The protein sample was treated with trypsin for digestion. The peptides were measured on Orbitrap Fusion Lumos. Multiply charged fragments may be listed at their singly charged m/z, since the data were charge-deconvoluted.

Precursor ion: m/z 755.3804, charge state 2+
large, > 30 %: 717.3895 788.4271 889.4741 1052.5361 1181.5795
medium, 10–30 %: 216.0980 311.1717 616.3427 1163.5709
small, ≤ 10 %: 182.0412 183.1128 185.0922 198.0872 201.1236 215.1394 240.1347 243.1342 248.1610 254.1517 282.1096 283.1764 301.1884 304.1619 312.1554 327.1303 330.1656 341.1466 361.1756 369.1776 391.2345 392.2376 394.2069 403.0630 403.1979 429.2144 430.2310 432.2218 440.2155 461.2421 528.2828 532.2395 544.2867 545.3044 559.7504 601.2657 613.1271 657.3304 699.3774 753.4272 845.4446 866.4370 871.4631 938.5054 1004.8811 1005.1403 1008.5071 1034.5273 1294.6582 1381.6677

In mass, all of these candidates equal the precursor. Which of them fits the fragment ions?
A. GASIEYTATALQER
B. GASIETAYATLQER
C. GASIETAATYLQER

A, sequence GASIEYTATALQER. Matching b and y ions: 11 for A, 8 for B and 7 for C.

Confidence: 0.99
Annotation:
183.1128 SI-H2O internal
198.0872 b3-H2O+
201.1236 SI internal
215.1394 IE-CO internal
216.0980 b3+
243.1342 IE internal
304.1619 y2+
311.1717 b4-H2O+
312.1554 SIE-H2O internal
330.1656 SIE internal
432.2218 y3+
440.2155 b5-H2O+
528.2828 y4-NH3+
545.3044 y4+
616.3427 y5+
699.3774 y6-H2O+
717.3895 y6+
788.4271 y7+
871.4631 y8-H2O+
889.4741 y8+
1034.5273 y9-H2O+
1052.5361 y9+
1163.5709 y10-H2O+
1181.5795 y10+
1294.6582 y11+